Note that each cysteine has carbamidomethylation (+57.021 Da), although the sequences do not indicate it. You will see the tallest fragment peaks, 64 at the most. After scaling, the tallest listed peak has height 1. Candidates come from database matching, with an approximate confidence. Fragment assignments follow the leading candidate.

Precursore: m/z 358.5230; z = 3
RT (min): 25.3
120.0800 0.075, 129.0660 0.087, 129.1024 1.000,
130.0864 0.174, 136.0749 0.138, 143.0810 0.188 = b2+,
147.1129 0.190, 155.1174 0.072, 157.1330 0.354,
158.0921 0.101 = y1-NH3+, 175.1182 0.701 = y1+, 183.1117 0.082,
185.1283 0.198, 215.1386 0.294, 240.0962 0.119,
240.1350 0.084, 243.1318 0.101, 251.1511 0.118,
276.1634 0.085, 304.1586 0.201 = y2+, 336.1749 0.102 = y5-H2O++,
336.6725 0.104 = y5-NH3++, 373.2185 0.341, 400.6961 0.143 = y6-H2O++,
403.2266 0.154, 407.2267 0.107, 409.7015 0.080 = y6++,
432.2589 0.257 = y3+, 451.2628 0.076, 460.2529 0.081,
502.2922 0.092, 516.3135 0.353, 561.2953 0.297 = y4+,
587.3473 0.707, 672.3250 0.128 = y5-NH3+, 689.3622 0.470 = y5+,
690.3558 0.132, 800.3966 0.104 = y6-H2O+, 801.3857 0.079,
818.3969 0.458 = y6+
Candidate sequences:
1. AALEQEKER: 0.99
Modifications: none
Elemental formula: C44H76N14O17
Bond coverage: 7 of 8
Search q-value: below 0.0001
Species: Rattus norvegicus

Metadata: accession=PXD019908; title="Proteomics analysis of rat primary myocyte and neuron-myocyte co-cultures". The biological material was derived from Rattus norvegicus. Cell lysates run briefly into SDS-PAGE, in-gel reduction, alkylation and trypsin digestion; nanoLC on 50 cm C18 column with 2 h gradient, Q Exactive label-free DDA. Protease: trypsin. Recorded on Q Exactive.